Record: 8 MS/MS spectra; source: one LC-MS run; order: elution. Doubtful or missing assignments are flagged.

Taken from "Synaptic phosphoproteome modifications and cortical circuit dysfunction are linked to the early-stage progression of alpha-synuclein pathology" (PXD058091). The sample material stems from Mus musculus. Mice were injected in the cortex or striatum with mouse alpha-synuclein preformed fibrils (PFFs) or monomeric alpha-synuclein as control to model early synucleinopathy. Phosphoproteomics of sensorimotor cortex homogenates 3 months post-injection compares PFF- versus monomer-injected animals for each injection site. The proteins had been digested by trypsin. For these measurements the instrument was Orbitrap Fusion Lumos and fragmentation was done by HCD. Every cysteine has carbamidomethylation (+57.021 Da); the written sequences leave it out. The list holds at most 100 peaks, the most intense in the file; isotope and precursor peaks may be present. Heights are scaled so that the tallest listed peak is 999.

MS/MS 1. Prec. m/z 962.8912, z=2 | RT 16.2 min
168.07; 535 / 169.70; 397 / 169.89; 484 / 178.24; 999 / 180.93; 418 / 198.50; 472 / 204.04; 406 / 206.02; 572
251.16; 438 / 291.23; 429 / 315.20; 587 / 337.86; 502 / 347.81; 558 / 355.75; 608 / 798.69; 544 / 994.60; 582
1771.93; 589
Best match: unidentified
Measured neutral mass: 1923.768 Da

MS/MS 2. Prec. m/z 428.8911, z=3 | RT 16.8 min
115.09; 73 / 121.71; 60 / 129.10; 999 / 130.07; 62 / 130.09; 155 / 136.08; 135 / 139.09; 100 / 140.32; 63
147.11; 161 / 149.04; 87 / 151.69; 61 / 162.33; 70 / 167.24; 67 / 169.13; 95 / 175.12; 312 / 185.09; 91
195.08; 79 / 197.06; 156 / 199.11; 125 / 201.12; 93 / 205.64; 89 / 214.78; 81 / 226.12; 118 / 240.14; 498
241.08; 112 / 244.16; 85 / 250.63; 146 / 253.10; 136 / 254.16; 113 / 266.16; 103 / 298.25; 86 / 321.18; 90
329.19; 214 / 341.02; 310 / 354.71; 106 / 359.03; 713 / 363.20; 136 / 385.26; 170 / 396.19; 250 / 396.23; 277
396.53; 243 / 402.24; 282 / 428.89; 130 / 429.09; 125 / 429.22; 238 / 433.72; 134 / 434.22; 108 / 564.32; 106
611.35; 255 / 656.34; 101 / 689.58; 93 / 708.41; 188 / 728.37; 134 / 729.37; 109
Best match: RPRS[Phospho]PPEPLR
Assignment confidence: fairly high, 85%
Precursor error: +1.2 ppm
Bonds covered: 6 of 9
Measured neutral mass: 1283.651 Da
Peak labels: 175.12 is y1, 205.64 is b3^2+, 240.14 is b4-H3PO4^2+, 254.16 is b2, 354.71 is y6^2+, 385.26 is y3, 396.23 is prec-H3PO4^3+, 611.35 is y5, 708.41 is y6

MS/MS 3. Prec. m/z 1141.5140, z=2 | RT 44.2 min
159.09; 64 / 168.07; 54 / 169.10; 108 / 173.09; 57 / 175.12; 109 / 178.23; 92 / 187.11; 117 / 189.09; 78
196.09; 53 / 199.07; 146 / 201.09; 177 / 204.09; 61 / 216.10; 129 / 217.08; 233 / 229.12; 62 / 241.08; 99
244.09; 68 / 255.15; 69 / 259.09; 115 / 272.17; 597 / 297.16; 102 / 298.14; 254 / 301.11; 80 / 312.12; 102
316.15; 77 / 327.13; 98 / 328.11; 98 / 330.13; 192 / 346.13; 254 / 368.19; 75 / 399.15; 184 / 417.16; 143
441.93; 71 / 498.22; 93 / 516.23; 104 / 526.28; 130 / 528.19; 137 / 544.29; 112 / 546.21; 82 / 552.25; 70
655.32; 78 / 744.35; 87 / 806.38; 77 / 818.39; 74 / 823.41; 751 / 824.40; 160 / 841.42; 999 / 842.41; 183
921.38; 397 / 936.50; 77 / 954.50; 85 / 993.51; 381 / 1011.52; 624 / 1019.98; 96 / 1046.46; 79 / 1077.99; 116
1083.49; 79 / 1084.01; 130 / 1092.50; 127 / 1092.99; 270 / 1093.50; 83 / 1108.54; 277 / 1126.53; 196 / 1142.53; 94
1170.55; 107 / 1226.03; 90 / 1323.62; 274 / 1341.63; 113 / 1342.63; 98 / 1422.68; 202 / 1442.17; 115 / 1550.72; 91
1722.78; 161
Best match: no confident match
Measured neutral mass: 2281.013 Da

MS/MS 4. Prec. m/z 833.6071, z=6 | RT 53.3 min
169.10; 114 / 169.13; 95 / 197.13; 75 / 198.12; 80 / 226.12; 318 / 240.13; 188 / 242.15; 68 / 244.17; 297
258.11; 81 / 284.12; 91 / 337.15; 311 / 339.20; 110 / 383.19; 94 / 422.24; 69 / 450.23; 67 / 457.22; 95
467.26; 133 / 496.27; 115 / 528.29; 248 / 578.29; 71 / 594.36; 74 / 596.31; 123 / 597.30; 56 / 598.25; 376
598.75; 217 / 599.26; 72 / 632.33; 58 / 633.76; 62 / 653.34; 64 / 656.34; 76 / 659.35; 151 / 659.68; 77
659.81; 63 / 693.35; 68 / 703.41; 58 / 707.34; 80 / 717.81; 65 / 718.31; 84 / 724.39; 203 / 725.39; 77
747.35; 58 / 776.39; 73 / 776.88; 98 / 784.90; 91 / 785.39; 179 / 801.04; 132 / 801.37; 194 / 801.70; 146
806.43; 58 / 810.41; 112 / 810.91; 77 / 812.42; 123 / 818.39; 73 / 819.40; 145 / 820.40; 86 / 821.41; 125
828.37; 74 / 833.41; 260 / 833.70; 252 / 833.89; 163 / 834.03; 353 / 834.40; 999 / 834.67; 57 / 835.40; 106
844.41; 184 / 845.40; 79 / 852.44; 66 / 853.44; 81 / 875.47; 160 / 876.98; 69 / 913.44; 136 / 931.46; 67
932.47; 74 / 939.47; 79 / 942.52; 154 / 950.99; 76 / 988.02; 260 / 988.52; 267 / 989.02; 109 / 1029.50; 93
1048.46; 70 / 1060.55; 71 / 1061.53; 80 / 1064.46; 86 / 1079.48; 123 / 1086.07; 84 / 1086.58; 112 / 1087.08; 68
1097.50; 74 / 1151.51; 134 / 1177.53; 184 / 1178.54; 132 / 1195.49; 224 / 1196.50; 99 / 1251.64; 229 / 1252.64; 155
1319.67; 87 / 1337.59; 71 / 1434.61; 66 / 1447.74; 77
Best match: no confident match
Measured neutral mass: 4995.599 Da

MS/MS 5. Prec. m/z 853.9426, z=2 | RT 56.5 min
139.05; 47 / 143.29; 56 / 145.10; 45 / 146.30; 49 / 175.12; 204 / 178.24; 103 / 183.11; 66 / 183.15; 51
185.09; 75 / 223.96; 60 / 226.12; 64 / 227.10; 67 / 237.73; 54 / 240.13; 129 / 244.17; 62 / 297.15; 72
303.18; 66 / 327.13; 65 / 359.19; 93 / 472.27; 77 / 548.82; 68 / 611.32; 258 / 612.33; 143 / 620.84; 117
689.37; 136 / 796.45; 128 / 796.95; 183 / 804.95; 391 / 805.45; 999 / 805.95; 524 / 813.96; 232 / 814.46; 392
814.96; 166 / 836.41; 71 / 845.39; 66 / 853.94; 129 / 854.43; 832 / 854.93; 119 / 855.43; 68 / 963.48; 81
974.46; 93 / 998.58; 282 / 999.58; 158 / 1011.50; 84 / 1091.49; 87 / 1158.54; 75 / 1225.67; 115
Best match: unidentified
Measured neutral mass: 1705.871 Da

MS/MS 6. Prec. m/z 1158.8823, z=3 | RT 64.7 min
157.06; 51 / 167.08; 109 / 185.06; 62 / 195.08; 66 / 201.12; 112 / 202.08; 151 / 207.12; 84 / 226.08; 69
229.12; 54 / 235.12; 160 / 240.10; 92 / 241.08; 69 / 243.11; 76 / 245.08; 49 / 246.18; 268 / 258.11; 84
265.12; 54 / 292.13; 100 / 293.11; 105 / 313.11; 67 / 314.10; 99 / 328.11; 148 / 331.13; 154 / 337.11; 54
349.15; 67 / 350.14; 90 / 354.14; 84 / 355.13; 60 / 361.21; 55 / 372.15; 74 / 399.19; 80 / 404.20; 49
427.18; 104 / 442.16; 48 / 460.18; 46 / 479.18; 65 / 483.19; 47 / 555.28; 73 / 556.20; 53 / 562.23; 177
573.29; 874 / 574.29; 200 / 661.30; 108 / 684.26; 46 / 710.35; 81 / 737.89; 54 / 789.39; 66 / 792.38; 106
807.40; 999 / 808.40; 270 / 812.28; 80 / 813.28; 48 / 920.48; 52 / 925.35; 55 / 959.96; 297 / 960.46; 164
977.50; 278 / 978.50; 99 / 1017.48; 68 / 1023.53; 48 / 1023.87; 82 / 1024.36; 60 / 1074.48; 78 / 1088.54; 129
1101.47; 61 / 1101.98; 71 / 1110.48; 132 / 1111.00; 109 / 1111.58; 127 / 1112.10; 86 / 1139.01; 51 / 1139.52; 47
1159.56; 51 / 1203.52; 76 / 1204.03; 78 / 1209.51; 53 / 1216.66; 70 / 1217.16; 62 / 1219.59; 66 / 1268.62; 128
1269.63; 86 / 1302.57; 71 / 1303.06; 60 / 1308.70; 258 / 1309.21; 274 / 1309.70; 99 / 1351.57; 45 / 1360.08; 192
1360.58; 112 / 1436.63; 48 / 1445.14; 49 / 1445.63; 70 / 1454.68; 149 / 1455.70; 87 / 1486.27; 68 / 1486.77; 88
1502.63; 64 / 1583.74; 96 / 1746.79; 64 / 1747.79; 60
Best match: none found
Measured neutral mass: 3473.625 Da

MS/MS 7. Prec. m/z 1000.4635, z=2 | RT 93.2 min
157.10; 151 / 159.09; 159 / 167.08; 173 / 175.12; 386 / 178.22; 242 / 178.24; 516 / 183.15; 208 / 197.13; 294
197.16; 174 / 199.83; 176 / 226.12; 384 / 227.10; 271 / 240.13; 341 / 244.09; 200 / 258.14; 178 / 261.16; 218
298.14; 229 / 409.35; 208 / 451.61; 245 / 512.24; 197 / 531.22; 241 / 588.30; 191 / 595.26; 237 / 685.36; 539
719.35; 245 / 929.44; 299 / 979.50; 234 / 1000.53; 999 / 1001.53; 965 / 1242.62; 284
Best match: no peptide assigned
Measured neutral mass: 1998.912 Da

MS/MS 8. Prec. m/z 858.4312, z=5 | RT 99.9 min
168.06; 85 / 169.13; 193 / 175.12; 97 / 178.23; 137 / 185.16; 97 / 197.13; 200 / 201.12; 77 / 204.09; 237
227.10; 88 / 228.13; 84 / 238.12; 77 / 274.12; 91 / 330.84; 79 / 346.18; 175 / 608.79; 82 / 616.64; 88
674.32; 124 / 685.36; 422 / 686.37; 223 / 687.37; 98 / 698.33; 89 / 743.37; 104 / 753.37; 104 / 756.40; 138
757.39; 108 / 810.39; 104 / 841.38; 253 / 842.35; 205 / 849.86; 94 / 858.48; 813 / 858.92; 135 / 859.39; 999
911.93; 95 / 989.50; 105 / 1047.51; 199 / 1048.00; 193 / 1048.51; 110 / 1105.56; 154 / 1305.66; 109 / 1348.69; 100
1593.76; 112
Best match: unassigned
Measured neutral mass: 4287.120 Da